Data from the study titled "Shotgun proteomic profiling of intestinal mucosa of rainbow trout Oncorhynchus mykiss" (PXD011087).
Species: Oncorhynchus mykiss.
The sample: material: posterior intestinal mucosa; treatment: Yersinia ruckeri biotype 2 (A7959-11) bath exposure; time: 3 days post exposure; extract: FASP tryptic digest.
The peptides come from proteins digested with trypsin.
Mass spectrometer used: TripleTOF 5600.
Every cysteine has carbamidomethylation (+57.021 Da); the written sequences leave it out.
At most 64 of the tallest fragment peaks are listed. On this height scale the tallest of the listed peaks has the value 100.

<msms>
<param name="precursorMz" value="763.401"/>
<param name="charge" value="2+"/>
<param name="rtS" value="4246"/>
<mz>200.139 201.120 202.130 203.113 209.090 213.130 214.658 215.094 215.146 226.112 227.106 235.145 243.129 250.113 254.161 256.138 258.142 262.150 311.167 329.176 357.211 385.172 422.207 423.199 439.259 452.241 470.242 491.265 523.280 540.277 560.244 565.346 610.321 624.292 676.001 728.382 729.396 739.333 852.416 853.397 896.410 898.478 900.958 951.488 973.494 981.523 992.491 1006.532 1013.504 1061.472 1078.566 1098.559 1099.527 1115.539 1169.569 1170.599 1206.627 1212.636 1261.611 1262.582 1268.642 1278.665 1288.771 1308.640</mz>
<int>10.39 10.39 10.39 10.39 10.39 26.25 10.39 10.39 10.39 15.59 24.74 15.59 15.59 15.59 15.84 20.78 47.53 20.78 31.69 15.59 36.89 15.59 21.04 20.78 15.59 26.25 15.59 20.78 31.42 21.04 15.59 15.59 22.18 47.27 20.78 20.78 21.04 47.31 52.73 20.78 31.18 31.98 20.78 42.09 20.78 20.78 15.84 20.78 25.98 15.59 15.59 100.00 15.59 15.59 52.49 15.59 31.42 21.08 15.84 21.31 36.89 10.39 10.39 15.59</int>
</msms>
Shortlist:
  SAVVAFVIDTTGSMK - 99%
Modifications: none; Formula: C67H112N16O22S; Calculated monoisotopic mass: 1524.7858 Da; Bond coverage: 8 of 14; Precursor neutral mass: 1524.787 Da
Ion assignments: 258.142 = b3 | 357.211 = b4 | 422.207 = y4 | 624.292 = y6 | 739.333 = y7 | 852.416 = y8 | 951.488 = y9 | 1098.559 = y10 | 1169.569 = y11 | 1268.642 = y12